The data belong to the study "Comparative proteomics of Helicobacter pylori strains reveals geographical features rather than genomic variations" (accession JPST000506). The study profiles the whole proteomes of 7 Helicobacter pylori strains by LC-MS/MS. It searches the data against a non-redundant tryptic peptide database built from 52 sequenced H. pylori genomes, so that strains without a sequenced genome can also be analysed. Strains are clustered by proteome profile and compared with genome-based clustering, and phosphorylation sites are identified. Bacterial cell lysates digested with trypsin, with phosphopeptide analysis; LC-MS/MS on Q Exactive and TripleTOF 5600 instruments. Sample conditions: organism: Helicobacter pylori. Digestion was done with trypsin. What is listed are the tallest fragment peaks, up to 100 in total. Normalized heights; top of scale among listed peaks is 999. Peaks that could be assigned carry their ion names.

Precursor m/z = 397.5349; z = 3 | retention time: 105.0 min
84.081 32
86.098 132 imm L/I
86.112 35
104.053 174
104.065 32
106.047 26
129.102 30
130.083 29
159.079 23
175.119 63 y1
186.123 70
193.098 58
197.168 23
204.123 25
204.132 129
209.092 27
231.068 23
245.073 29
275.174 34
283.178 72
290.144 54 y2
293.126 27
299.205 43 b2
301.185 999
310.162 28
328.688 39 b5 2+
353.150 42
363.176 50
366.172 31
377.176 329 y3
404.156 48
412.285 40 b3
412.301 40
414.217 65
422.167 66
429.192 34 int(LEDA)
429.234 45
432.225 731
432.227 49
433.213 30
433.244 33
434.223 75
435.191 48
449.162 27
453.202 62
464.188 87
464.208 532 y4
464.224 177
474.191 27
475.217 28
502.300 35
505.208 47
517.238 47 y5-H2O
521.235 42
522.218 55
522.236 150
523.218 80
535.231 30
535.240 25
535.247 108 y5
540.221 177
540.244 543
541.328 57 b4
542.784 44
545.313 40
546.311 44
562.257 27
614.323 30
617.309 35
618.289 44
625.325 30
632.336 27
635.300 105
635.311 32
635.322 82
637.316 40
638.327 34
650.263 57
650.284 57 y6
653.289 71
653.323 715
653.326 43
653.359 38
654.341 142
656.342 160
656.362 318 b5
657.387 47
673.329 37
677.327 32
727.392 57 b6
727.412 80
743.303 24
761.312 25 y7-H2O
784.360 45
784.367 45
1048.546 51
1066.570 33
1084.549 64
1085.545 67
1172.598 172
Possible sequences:
1. K[Carbamidomethyl]LLEDASSDR, probability 65%
2. [Carbamidomethyl]-KLLEDASSDR, probability 25%
Localization is not certain.
Protein match: ATP synthase epsilon chain (atpC, P56084)
Protein positions: 101-110
Species: Helicobacter pylori
Precursor neutral mass: 1189.583 Da